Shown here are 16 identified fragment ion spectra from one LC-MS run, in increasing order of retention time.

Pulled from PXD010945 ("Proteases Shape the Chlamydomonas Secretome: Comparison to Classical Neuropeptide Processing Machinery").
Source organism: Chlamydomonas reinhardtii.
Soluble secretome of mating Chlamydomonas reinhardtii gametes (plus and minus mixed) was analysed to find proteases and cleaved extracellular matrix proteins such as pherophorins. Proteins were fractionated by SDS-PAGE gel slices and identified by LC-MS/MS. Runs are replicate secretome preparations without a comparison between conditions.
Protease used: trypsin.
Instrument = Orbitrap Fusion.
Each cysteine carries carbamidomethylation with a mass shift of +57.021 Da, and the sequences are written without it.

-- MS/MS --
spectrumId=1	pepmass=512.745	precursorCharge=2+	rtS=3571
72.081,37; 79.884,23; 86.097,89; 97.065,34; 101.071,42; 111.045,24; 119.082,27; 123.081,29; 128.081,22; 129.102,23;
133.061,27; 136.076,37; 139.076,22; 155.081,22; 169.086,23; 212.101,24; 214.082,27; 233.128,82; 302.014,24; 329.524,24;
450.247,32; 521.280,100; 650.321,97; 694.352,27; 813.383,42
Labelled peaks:
- 450.25: y4
- 521.28: y5
- 650.32: y6
- 813.38: y7
- 212.10: b3
- 136.08: Imm-Y
Proposed sequence: GGPYEAFAGR (high, 90%)
Mods: none
Elemental formula: C46H65N13O14
Calculated mass: 1023.4774 Da
Intensity explained: 35%
Bonds covered: 4 of 9
Precursor neutral mass: 1023.475 Da

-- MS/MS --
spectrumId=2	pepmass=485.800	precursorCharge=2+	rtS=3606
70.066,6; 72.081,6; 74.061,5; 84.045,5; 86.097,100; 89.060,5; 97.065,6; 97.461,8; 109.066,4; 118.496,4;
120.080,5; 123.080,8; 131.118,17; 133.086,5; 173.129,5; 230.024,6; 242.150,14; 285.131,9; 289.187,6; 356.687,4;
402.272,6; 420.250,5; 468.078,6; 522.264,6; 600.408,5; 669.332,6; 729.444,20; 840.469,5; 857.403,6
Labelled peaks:
- 289.19: y3
- 402.27: y4
- 600.41: y6
- 729.44: y7
- 242.15: b2
- 420.25: y8-H2O 2+
- 72.08: Imm-V
- 84.05: Imm-E-H2O
- 86.10: Imm-L/I
Proposed sequence: LQEVVLAAK (very high, 98%)
Mods: none
Elemental formula: C44H79N11O13
Calculated mass: 969.5859 Da
Intensity explained: 57%
Bonds covered: 4 of 8
Precursor neutral mass: 969.585 Da

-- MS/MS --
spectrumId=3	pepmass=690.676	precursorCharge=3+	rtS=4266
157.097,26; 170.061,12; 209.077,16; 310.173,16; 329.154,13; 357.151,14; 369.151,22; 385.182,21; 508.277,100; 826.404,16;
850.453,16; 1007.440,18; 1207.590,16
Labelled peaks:
- 310.17: y2
- 508.28: y4
- 850.45: y7
- 1207.59: y11
- 157.10: b2
Proposed sequence: GVQSAISGYANGDVKDPTYK (high, 90%)
Mods: none
Elemental formula: C90H140N24O32
Calculated mass: 2069.0065 Da
Intensity explained: 57%
Bonds covered: 5 of 19
Precursor neutral mass: 2069.006 Da

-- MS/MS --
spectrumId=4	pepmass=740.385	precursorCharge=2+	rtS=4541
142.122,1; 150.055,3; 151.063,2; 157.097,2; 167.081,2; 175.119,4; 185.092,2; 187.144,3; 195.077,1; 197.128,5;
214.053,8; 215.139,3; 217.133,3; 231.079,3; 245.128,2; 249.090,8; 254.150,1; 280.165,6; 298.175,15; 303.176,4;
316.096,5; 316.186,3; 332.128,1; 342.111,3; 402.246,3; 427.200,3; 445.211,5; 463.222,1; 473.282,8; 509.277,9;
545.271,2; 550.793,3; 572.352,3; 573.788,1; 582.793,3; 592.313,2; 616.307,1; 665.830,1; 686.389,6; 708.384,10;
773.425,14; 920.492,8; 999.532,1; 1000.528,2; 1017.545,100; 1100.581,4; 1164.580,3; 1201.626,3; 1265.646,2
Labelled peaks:
- 175.12: y1
- 303.18: y2
- 402.25: y3
- 473.28: y4
- 572.35: y5
- 686.39: y6
- 773.43: y7
- 920.49: y8
- 1017.55: y9
- 509.28: y9 2+
- 1164.58: y10
- 582.79: y10 2+
- 215.14: b2
- 316.19: b3
- 463.22: b4
- 999.53: y9-H2O
- 1000.53: y9-NH3
- 1100.58: y10-CH4SO
- 550.79: y10-CH4SO 2+
- 573.79: y10-H2O 2+
- 1201.63: y11-CH4SO
- 197.13: b2-H2O
- 298.18: b3-H2O
- 445.21: b4-H2O
- 187.14: a2
- 708.38: parent-CH4SO 2+
- 217.13: internal PF-CO
- 231.08: internal TM(+15.99)-H2O
- 245.13: internal PF
- 249.09: internal TM(+15.99)
- 545.27: internal PFSNV
- 616.31: internal PFSNVA
Proposed sequence: LTTM(+15.99)PFSNVAVQR (very high, 99%)
Mods: oxidation on M4
Elemental formula: C64H106N18O20S
Calculated mass: 1478.7551 Da
Intensity explained: 84%
Bonds covered: 11 of 12
Precursor neutral mass: 1478.755 Da

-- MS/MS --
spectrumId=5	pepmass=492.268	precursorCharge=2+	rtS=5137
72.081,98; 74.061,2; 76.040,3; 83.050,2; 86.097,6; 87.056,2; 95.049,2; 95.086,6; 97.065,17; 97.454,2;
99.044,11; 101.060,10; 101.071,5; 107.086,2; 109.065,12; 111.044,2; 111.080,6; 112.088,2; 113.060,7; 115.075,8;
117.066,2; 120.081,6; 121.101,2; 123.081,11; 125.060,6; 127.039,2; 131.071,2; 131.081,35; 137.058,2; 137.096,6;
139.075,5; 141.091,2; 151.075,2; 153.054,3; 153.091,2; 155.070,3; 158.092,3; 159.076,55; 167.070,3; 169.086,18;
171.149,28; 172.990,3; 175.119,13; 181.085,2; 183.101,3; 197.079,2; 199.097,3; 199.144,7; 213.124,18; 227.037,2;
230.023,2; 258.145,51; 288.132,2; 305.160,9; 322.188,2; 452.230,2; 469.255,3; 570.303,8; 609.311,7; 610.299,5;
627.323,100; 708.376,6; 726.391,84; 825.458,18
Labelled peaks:
- 175.12: y1
- 322.19: y2
- 469.26: y3
- 570.30: y4
- 627.32: y5
- 726.39: y6
- 825.46: y7
- 159.08: b2
- 258.15: b3
- 158.09: y1-NH3
- 305.16: y2-NH3
- 452.23: y3-NH3
- 609.31: y5-H2O
- 610.30: y5-NH3
- 708.38: y6-H2O
- 131.08: a2
- 171.15: internal VV-CO
- 199.14: internal VV
- 72.08: Imm-V
- 74.06: Imm-T
- 112.09: Imm-R-NH3
- 120.08: Imm-F
Proposed sequence: SAVVGTFFR (very high, 99%)
Mods: none
Elemental formula: C46H70N12O12
Calculated mass: 982.5236 Da
Intensity explained: 72%
Bonds covered: 7 of 8
Precursor neutral mass: 982.521 Da

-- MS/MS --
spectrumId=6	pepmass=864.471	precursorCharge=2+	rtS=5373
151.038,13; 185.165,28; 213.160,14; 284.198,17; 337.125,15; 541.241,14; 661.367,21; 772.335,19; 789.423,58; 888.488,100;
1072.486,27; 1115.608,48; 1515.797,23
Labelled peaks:
- 661.37: y6
- 789.42: y7
- 888.49: y8
- 1115.61: y10
- 1515.80: y14
- 213.16: b2
- 185.17: a2
Proposed sequence: LVDGDLNIVQSNTIAR (high, 90%)
Mods: none
Elemental formula: C73H126N22O26
Calculated mass: 1726.9214 Da
Intensity explained: 73%
Bonds covered: 5 of 15
Precursor neutral mass: 1726.927 Da

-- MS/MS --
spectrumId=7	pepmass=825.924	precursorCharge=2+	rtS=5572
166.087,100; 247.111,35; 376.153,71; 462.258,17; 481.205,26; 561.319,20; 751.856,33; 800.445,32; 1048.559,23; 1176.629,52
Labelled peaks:
- 462.26: y4
- 561.32: y5
- 800.45: y8
- 1048.56: y10
- 1176.63: y12
- 247.11: b2
- 376.15: b3
Proposed sequence: VM(+15.99)EVGAFTPAAVDLSK (high, 90%)
Mods: oxidation on M2
Elemental formula: C73H119N17O24S
Calculated mass: 1649.8335 Da
Intensity explained: 61%
Bonds covered: 7 of 15
Precursor neutral mass: 1649.833 Da

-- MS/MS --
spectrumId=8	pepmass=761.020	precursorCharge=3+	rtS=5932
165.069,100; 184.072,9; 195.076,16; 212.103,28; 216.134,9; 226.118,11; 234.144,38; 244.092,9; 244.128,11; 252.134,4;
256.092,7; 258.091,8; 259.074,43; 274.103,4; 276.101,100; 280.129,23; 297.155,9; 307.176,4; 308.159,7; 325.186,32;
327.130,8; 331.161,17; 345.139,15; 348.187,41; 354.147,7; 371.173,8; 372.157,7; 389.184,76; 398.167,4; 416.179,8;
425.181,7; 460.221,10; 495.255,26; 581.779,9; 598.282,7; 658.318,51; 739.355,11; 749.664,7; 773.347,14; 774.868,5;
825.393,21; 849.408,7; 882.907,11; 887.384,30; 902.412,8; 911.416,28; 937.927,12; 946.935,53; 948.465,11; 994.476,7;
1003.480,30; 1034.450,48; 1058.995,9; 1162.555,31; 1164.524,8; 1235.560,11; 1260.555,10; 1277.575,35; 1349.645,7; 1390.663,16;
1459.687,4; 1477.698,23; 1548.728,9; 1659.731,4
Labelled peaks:
- 234.14: y2
- 348.19: y3
- 495.26: y4
- 658.32: y5
- 773.35: y6
- 887.38: y7
- 1034.45: y8
- 1162.56: y9
- 581.78: y9 2+
- 1277.58: y10
- 1390.66: y11
- 1477.70: y12
- 739.36: y12 2+
- 1548.73: y13
- 774.87: y13 2+
- 825.39: y14 2+
- 882.91: y15 2+
- 911.42: y16 2+
- 946.94: y17 2+
- 1003.48: y18 2+
- 276.10: b2
- 389.18: b3
- 460.22: b4
- 216.13: y2-H2O
- 331.16: y3-NH3
- 1260.56: y10-NH3
- 1459.69: y12-H2O
- 902.41: y16-H2O 2+
- 937.93: y17-H2O 2+
- 994.48: y18-H2O 2+
- 1059.00: y19-NH3 2+
- 212.10: b2-CH4SO
- 258.09: b2-H2O
- 259.07: b2-NH3
- 325.19: b3-CH4SO
- 371.17: b3-H2O
- 372.16: b3-NH3
- 244.09: internal AGD
- 244.13: internal DK
- 256.09: internal GDT-H2O
- 274.10: internal GDT
- 345.14: internal AGDT
- 425.18: internal YFN
Proposed sequence: M(+15.99)QLAGDTASLDKFNDYFNSK (very high, 99%)
Mods: oxidation on M1
Elemental formula: C99H149N25O35S
Calculated mass: 2280.0369 Da
Intensity explained: 78%
Bonds covered: 17 of 19
Precursor neutral mass: 2280.038 Da

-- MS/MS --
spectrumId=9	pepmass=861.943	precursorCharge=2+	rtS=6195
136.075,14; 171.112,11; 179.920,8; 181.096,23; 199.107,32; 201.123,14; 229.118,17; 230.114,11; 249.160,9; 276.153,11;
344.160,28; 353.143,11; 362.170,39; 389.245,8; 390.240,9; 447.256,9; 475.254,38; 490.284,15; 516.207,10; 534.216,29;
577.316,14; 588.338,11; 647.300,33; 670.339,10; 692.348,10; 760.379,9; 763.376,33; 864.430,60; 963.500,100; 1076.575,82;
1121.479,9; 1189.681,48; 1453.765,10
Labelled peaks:
- 276.15: y2
- 389.25: y3
- 490.28: y4
- 577.32: y5
- 692.35: y6
- 763.38: y7
- 864.43: y8
- 963.50: y9
- 1076.58: y10
- 1189.68: y11
- 1453.77: y13
- 534.22: b5
- 647.30: b6
- 760.38: b7
- 353.14: b4-H2O
- 516.21: b5-H2O
- 171.11: internal PT-CO
- 181.10: internal PT-H2O
- 199.11: internal PT
- 201.12: internal VT
- 344.16: internal PTY-H2O
- 362.17: internal PTY
- 475.25: internal PTYL
- 588.34: internal PTYLI
- 136.08: Imm-Y
Proposed sequence: GDPTYLIVTADSTIEK (very high, 99%)
Mods: none
Elemental formula: C76H123N17O28
Calculated mass: 1721.8723 Da
Intensity explained: 90%
Bonds covered: 11 of 15
Precursor neutral mass: 1721.871 Da

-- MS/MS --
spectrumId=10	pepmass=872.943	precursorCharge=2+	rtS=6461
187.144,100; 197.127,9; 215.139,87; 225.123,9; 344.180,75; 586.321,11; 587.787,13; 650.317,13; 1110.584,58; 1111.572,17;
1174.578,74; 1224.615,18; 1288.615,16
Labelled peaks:
- 650.32: y5
- 1174.58: y10
- 587.79: y10 2+
- 1288.62: y11
- 215.14: b2
- 344.18: b3
- 586.32: y5-CH4SO
- 1224.62: y11-CH4SO
- 197.13: b2-H2O
- 187.14: a2
Proposed sequence: TLEINPENAIM(+15.99)NELK (high, 90%)
Mods: oxidation on M11
Elemental formula: C74H125N19O27S
Calculated mass: 1743.8713 Da
Intensity explained: 83%
Bonds covered: 5 of 14
Precursor neutral mass: 1743.871 Da

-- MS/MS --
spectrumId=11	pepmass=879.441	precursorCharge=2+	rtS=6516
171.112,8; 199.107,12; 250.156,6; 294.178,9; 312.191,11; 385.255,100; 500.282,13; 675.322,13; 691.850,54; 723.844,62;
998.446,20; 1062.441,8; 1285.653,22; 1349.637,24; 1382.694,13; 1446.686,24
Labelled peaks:
- 385.26: y3
- 500.28: y4
- 1349.64: y11
- 675.32: y11 2+
- 1446.69: y12
- 723.84: y12 2+
- 199.11: b2
- 312.19: b3
- 1382.69: y12-CH4SO
- 691.85: y12-CH4SO 2+
- 294.18: b3-H2O
- 171.11: a2
Proposed sequence: TPLPPM(+15.99)ETFLDDPLR (high, 90%)
Mods: oxidation on M6
Elemental formula: C79H124N18O25S
Calculated mass: 1756.8706 Da
Intensity explained: 86%
Bonds covered: 5 of 14
Precursor neutral mass: 1756.867 Da

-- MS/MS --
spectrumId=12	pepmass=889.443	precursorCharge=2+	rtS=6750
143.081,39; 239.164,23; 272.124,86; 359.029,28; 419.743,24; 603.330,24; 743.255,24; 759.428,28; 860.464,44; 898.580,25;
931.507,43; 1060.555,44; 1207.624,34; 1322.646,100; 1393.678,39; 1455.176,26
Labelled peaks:
- 603.33: y5
- 759.43: y7
- 860.46: y8
- 931.51: y9
- 1060.56: y10
- 1207.62: y11
- 1322.65: y12
- 1393.68: y13
- 143.08: b2
- 272.12: b3
Proposed sequence: AAELADFEATGVEDVIK (very high, 99%)
Mods: none
Elemental formula: C78H124N18O29
Calculated mass: 1776.8782 Da
Intensity explained: 76%
Bonds covered: 10 of 16
Precursor neutral mass: 1776.871 Da

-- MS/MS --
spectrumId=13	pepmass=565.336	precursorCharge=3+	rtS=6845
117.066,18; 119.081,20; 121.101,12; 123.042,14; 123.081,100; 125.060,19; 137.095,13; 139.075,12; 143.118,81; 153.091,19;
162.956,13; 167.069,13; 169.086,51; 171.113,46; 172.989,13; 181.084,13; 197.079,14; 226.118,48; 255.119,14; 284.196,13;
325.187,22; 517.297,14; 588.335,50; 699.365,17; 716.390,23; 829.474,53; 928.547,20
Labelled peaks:
- 517.30: y4
- 588.34: y5
- 716.39: y6
- 829.47: y7
- 928.55: y8
- 171.11: b2
- 284.20: b3
- 699.37: y6-NH3
- 143.12: a2
- 226.12: internal PQ
- 325.19: internal PQV
Proposed sequence: AVLSVAPQVIQAIQEK (high, 90%)
Mods: none
Elemental formula: C76H132N20O23
Calculated mass: 1692.9774 Da
Intensity explained: 52%
Bonds covered: 7 of 15
Precursor neutral mass: 1692.986 Da

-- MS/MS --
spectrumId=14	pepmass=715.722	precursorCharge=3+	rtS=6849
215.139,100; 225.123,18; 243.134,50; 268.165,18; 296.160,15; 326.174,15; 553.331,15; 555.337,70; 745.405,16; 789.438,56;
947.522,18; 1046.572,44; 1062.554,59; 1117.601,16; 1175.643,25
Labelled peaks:
- 947.52: y9
- 1062.55: y10
- 1175.64: y11
- 745.41: y14 2+
- 243.13: b2
- 225.12: b2-H2O
- 326.17: b3-H2O
- 215.14: a2
Proposed sequence: ELTAAGLSNLIDTTGNTIGKR (high, 90%)
Mods: none
Elemental formula: C90H157N27O33
Calculated mass: 2144.1437 Da
Intensity explained: 56%
Bonds covered: 5 of 20
Precursor neutral mass: 2144.144 Da

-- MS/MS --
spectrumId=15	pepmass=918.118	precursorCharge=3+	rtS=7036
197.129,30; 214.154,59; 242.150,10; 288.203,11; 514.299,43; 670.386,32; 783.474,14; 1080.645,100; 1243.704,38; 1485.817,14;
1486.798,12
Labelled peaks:
- 288.20: y2
- 514.30: y4
- 670.39: y6
- 783.47: y7
- 1080.65: y10
- 1243.70: y11
- 1485.82: y13
- 242.15: b2
- 214.15: a2
- 197.13: internal VP
Proposed sequence: QIASASM(+15.99)YDFHNQYPSLLGVPELR (high, 90%)
Mods: oxidation on M7
Elemental formula: C123H186N32O38S
Calculated mass: 2751.3327 Da
Intensity explained: 97%
Bonds covered: 8 of 23
Precursor neutral mass: 2751.332 Da

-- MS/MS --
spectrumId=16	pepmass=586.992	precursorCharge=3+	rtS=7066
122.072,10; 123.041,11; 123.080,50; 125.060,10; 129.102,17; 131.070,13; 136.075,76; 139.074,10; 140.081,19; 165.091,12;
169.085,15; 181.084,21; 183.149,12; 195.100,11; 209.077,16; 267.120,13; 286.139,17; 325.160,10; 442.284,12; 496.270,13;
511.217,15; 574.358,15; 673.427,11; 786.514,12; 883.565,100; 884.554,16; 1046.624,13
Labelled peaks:
- 574.36: y5
- 673.43: y6
- 786.51: y7
- 883.57: y8
- 442.28: y8 2+
- 1046.62: y9
- 129.10: y1-H2O
- 511.22: b6-H2O
- 286.14: internal LGD
- 136.08: Imm-Y
Proposed sequence: EGGLGDLAYPLVADLKK (high, 90%)
Mods: none
Elemental formula: C80H131N19O25
Calculated mass: 1757.9564 Da
Intensity explained: 52%
Bonds covered: 5 of 16
Precursor neutral mass: 1757.954 Da